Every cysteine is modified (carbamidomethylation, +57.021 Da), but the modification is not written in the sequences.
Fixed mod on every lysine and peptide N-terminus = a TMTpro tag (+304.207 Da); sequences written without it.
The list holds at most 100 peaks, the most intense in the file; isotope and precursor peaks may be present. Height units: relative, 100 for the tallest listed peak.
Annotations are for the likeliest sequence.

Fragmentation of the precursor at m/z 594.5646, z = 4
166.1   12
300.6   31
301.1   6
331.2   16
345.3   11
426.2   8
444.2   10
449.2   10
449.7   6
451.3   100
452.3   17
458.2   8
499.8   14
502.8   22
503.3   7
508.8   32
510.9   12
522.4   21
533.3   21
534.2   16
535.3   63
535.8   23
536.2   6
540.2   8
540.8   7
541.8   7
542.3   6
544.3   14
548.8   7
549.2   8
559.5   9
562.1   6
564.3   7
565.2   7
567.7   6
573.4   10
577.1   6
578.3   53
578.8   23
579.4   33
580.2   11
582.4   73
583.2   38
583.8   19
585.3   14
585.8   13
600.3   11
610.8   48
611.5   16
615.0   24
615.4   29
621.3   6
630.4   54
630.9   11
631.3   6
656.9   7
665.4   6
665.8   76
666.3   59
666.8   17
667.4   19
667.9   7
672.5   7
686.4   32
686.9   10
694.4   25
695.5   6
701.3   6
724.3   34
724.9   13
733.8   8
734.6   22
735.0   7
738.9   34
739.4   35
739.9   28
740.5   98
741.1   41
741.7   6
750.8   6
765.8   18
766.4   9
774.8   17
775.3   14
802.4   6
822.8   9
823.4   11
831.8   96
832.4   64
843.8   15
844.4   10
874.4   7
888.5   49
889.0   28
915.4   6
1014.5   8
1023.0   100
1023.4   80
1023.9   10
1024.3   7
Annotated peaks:
331.2	y2
345.3	b3(2+)
458.2	y12(3+)
502.8	b5(2+)
503.3	y4
533.3	b2
578.3	y10(2+)
600.3	y5
610.8	b7(2+)
672.5	b3-NH3
686.4	y12(2+)
724.3	b9(2+)
750.8	y13(2+)
774.8	b10(2+)
831.8	b11(2+)
843.8	y14(2+)
888.5	b12(2+)
1023.0	b15(2+)
Rank 1: LDRWETDLNTNIPGDRR
ID confidence: almost certain
Lower-ranked matches: n/a
Modified residues: only the fixed ones | Calculated monoisotopic mass: 2374.2314 Da | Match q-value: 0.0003 | Source protein: Beta-lactamase (KY5_5681c, A0A291QG68) | Residues: 175-191 | Residues whose order the peaks leave open: L1-D2, T6-D7, L8-N9, G14-D15

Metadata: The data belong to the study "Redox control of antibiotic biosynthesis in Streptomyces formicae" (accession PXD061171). This one is from Streptomyces formicae. Sample conditions: material: whole-cell biomass; medium: SFM agar; time: 5 days growth. Enzymatic digestion was performed using trypsin. How were the spectra acquired? On Orbitrap Eclipse, using CID. Fragments were measured at unit resolution, so match them within 0.5 m/z.